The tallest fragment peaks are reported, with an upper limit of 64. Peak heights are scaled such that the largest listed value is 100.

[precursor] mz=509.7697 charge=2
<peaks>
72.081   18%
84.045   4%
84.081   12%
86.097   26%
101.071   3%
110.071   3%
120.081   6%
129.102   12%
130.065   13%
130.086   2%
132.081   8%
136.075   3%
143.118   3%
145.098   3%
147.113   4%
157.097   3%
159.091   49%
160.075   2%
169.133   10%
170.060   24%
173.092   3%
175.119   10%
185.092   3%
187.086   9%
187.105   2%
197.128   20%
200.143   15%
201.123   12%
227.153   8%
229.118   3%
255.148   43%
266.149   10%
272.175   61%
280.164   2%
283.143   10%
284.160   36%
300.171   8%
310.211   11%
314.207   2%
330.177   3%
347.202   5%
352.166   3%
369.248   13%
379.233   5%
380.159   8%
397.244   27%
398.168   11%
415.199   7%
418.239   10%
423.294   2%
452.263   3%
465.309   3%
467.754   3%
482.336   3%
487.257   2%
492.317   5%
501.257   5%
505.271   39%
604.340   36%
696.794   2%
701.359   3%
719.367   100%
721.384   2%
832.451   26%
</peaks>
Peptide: WLDVSATAR [almost certain]
Elemental formula: C45H71N13O14 | Calculated mass: 1017.5243 Da | Precursor mass error: +0.5 ppm | Explained intensity: 54% | Bonds covered: 7 of 8 | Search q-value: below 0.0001 | Source protein: Cysteine desulfurase (BATR1942_14260, A0ABM5M154) | Organism: Bacillus atrophaeus | Measured neutral mass: 1017.525 Da
Fragment annotation:
y1: 175.119
y3: 347.202
y4: 418.239
y5: 505.271
y6: 604.340
y7: 719.367
y8: 832.451
b2: 300.171
b3: 415.199
y3-NH3: 330.177
y5-H2O: 487.257
y7-H2O: 701.359
a2: 272.175
prec-NH3 2+: 501.257
int(AT-CO): 145.098
int(AT): 173.092
int(VS): 187.105
int(LD-CO): 201.123
int(LD): 229.118
imm(V): 72.081
imm(L/I): 86.097
imm(W): 159.091

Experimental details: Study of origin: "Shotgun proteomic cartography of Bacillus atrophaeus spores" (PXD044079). Species of origin: Bacillus atrophaeus ATCC 9372. Experimental condition: strain: ATCC 9372; material: spores; extract: SDS-PAGE single band, trypsin digest. Peptides were generated by digestion with trypsin. What were the spectra measured on? Q Exactive HF.